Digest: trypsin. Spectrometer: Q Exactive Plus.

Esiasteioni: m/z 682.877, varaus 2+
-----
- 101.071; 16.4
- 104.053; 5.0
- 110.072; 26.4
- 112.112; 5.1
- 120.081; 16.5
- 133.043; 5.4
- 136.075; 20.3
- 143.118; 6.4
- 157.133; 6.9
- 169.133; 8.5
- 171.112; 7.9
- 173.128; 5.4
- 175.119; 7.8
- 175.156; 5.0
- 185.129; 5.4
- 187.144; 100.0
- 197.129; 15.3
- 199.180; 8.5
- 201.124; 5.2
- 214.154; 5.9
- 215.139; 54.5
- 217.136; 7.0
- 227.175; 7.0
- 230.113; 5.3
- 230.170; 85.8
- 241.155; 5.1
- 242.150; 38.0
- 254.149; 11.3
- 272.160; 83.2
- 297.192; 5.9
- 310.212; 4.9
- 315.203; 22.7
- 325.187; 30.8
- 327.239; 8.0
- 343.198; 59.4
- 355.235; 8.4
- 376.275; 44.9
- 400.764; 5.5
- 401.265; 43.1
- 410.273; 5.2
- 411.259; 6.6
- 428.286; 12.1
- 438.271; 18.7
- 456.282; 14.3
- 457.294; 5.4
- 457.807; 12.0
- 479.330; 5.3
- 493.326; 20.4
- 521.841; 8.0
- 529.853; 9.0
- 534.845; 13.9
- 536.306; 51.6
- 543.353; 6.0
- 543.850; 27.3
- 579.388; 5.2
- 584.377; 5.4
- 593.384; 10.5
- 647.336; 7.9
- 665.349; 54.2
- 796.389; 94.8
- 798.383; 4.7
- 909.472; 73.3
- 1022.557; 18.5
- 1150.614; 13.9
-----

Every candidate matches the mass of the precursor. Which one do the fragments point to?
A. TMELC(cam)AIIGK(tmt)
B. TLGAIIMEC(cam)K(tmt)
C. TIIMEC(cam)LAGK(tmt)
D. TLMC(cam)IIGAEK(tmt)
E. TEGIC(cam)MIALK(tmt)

Answer B: TLGAIIMEC(cam)K(tmt). Matching b and y ions: 1 for A, 11 for B, 3 for C, 3 for D and 1 for E.

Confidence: high
Annotated peaks: M immonium = 104.053, C(cam) immonium = 133.043, internal-LG-CO = 143.118, internal-AI-CO = 157.133, internal-LG = 171.112, internal-AI = 185.129, a2 = 187.144, b2-H2O = 197.129, internal-II-CO = 199.180, b2 = 215.139, internal-II = 227.175, whole tag = 230.170, internal-LGA = 242.150, b3-H2O = 254.149, b3 = 272.160, a4 = 315.203, b4-H2O = 325.187, b4 = 343.198, internal-LGAI = 355.235, y1 = 376.275, a5 = 428.286, b5-H2O = 438.271, b5 = 456.282, y2 = 536.306, y3-H2O = 647.336, y3 = 665.349, y4 = 796.389, y5 = 909.472, y6 = 1022.557, y8 = 1150.614